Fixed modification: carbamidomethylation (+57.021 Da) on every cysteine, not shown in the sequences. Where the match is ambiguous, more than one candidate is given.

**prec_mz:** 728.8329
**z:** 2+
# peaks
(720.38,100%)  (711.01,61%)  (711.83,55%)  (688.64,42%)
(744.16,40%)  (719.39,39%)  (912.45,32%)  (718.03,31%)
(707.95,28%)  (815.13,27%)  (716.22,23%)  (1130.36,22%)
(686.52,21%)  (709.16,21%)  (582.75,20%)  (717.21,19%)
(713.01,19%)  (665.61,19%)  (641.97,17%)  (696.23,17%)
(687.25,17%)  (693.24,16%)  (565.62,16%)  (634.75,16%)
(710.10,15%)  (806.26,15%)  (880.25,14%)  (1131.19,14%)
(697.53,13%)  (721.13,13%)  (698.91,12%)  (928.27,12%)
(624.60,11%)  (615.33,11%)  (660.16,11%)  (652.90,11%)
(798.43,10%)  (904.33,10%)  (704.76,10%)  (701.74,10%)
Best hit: YYSDLAGPENAEK [90%]
PTMs: none; Chemical formula: C64H93N15O24; Monoisotopic mass: 1455.6518 Da; Share of listed intensity explained: 22%; Backbone bonds with an ion: 5 of 12; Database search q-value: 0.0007; Observed mass: 1455.651 Da
Fragment annotation: y11^2 565.62; b5 641.97; y6 687.25; prec-H2O^2 719.39; y7 744.16; y8 815.13; y9 928.27; y11 1130.36; y11 isotope 1131.19

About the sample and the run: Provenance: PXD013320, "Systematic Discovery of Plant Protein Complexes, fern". The analysed material came from Ceratopteris richardii. Experimental condition: run type: fraction series; material: frond extract; extract: native extract, size exclusion chromatography. The proteins underwent trypsin digestion. Acquisition instrument: Orbitrap Fusion. Fragment m/z values are accurate only to about 0.5.